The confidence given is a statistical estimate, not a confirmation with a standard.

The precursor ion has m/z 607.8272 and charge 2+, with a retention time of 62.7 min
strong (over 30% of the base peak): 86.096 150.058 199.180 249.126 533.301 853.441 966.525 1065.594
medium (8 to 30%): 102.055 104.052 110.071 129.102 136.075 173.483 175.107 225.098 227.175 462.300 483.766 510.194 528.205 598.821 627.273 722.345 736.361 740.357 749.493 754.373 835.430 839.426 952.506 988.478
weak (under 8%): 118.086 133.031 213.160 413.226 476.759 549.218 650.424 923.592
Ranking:
- ILSESHSVIVM [99%]
Elemental formula: C53H91N13O17S
Calculated monoisotopic mass: 1213.6377 Da
Mass error: +1.8 ppm
Matched intensity: 73%
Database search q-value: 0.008
From protein: Pro-neuregulin-1, membrane-bound isoform (NRG1, Q02297)
Protein's organism: Homo sapiens
Measured neutral mass: 1213.640 Da
Explained peaks: 150.058 = y1, 249.126 = y2, 988.478 = y9, 227.175 = b2, 754.373 = b7, 853.441 = b8, 966.525 = b9, 483.766 = b9 2+, 1065.594 = b10, 533.301 = b10 2+, 736.361 = b7-H2O, 835.430 = b8-H2O, 199.180 = a2, 598.821 = prec-H2O 2+, 213.160 = internal VI, 225.098 = internal SH, 86.096 = imm(L/I), 102.055 = imm(E), 104.052 = imm(M), 110.071 = imm(H)

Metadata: Taxon: Homo sapiens. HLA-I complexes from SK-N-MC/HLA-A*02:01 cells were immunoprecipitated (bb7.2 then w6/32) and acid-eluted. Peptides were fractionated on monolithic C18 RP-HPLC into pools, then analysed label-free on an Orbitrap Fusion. Recorded for this sample: run type: fraction series; strain: SK-N-MC expressing HLA-A*02:01; material: cells; health: Ewing sarcoma; treatment: interferon gamma; dose: 100 IU/mL; time: 24 h; extract: HLA class I peptides (bb7.2 immunoprecipitation); fraction: 1. No digest: the peptides were measured without adding a protease. Note that the data were acquired on Orbitrap Fusion with HCD fragmentation.